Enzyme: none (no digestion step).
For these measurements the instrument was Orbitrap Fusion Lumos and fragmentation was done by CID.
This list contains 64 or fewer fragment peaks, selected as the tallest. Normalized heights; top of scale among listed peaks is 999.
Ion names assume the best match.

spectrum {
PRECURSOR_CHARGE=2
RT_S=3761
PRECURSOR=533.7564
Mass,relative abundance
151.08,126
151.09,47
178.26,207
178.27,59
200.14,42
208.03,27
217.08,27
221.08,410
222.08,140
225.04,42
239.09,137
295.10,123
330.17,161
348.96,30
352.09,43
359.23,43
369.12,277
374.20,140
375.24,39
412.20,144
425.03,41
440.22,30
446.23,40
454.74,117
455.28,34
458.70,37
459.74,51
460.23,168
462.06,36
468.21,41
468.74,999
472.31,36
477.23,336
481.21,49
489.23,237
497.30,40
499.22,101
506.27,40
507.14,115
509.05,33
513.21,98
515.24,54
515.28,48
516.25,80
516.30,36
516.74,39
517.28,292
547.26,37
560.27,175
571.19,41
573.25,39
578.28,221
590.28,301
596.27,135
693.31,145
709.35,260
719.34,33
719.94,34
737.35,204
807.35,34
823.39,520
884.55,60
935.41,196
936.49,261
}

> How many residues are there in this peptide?
9 residues.

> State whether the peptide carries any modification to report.
Negative.

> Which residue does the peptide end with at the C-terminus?
L/I = leucine or isoleucine.

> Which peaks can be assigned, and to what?
374.20 [y3 +NQI]; 489.23 [y4 +D]; 590.28 [y5 +T]; 737.35 [y6 +F]; 217.08 [b2 +SE]; 330.17 [b3 +I]; 477.23 [b4 +F]; 578.28 [b5 +T]; 693.31 [b6 +D]; 807.35 [b7 +N]; 935.41 [b8 +Q]; 573.25 [y5-NH3]; 719.34 [y6-H2O]; 560.27 [b5-H2O]

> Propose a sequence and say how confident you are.
SEIFTDNQI (prob. 0.99)

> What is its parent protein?
Zinc finger and BTB domain-containing protein 40 (ZBTB40, Q9NUA8), residues 474 to 482.

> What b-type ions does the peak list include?
b2, b3, b4, b5, b6, b7 and b8.